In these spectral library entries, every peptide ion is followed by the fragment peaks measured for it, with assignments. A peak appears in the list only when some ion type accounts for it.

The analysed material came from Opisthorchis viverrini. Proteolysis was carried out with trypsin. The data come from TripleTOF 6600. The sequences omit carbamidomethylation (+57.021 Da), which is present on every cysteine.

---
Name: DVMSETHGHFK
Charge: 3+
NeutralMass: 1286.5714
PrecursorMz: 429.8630
mz_values: [147.116, 187.108, 215.102, 419.195, 471.708, 488.260, 625.340, 942.436, 1055.483, 1073.473]
intensity_values: [7, 64, 27, 4, 7, 7, 6, 7, 9, 100]
ion: ["y1", "a2", "b2", "y7-H2O++", "y8++", "y4", "y5", "y8", "y9-H2O", "y9"]
Posterior probability: 99%

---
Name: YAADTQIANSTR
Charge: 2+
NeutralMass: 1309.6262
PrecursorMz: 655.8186
mz_values: [136.073, 207.114, 235.109, 288.124, 306.144, 363.193, 416.175, 421.174, 459.241, 477.238, 504.203, 522.225, 531.263, 548.268, 632.268, 633.255, 646.831, 647.310, 650.279, 661.358, 763.360, 772.402, 789.414, 834.383, 890.461, 987.471, 1005.506, 1006.506, 1058.517, 1076.515, 1147.558, 1310.631]
intensity_values: [30, 39, 61, 23, 32, 19, 10, 16, 10, 22, 10, 26, 13, 59, 16, 17, 35, 19, 20, 33, 27, 13, 32, 11, 43, 12, 31, 39, 12, 100, 19, 55]
ion: ["Imm-Y", "a2", "b2", "b3-H2O", "b3", "y3", "int(ADTQ)", "b4", "y4-H2O", "y4", "b5-H2O", "b5", "y5-NH3", "y5", "b6-H2O", "b6-NH3", "precursor-H2O++", "precursor-NH3++", "b6", "y6", "b7", "y7-NH3", "y7", "b8", "y8", "y9-H2O", "y9", "y9 M+1", "y10-H2O", "y10", "y11", "precursor"]
Posterior probability: 99%